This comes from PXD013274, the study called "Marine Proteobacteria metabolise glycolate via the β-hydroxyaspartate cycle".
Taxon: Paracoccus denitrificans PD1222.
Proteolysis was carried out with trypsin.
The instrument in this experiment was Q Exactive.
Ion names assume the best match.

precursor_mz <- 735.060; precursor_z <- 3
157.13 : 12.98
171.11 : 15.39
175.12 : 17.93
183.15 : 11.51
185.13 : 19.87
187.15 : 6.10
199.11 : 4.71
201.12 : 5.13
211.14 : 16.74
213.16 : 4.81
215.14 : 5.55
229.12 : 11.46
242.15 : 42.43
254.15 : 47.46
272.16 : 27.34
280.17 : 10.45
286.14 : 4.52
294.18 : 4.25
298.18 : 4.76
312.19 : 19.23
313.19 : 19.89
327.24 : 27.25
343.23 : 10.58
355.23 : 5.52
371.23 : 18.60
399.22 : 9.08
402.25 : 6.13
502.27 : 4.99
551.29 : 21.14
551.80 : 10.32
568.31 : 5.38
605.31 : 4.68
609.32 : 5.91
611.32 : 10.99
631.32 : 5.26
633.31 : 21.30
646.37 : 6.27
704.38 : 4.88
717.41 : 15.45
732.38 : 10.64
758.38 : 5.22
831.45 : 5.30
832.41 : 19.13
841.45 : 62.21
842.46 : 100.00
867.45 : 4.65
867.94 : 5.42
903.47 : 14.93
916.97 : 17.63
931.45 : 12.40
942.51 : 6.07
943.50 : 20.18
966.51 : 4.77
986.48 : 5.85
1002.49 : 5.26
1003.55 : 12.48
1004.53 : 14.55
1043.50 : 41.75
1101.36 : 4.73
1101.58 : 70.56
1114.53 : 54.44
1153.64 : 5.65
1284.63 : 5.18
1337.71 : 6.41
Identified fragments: y1 = 175.12; y3 = 402.25; y5 = 646.37; y6 = 717.41; y8 = 903.47; y9 = 1004.53; y10 = 1101.58; y10^2 = 551.29; y12 = 1337.71; y16^2 = 867.45; y17^2 = 916.97; y18^2 = 966.51; b3 = 272.16; b4 = 371.23; b10 = 1003.55; b10^2 = 502.27; b11^2 = 551.80; b3-H2O = 254.15; a4 = 343.23; int(VPT-H2O) = 280.17; int(VPT) = 298.18
Suggested sequence: ASLVVGTHTHVPTADAMILNR (confidence 99%)
Modified residues: none
Backbone bonds with an ion: 12 of 20
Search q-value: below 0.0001
Protein match: YmdB family metallophosphoesterase (Pden_4509, A1BAM9)
Residues: 172-192
Measured neutral mass: 2202.158 Da